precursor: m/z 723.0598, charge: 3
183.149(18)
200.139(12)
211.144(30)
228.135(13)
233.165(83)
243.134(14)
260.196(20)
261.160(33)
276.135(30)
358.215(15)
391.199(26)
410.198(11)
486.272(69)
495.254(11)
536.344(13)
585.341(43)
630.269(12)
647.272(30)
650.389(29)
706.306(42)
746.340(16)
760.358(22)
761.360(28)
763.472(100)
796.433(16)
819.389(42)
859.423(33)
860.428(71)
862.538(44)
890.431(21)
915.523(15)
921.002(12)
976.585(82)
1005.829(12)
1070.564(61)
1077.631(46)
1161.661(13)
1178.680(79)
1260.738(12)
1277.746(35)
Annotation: [(200.139, "int(NL-28)"), (228.135, "int(NL)"), (233.165, "a_2"), (243.134, "int(LE)"), (260.196, "y_2"), (261.160, "b_2"), (391.199, "int(LNY)"), (536.344, "y_4"), (650.389, "y_5"), (706.306, "b_6"), (763.472, "y_6"), (819.389, "b_7"), (862.538, "y_7"), (890.431, "b_8"), (976.585, "y_8"), (1077.631, "y_9"), (1161.661, "y_10-17"), (1178.680, "y_10"), (1277.746, "y_11")]
Assignment: FLEDSNLAVTTNVLNYILK [high]
Modifications: none; Molecular formula: C99H159N23O31; Calculated mass: 2166.1572 Da; Mass error: +0.2 ppm; Bond coverage: 12 of 18; Source protein: Glucan 1,3-beta-glucosidase I/II (EXG1, P23776); Residues: 195-213; Organism: Saccharomyces cerevisiae; Neutral mass: 2166.158 Da; Order not shown by the fragments: F1-L2, E3-N6, Y16-I17, L18-K19

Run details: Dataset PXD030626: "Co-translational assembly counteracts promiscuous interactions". Material from Saccharomyces cerevisiae was analysed. Experimental condition: material: affinity pull-down eluate. Protein digestion was performed with trypsin. Mass spectrometer used: Orbitrap Fusion Lumos. The peak lists were processed by MaxQuant, which moves fragments of known charge to their 1+ m/z.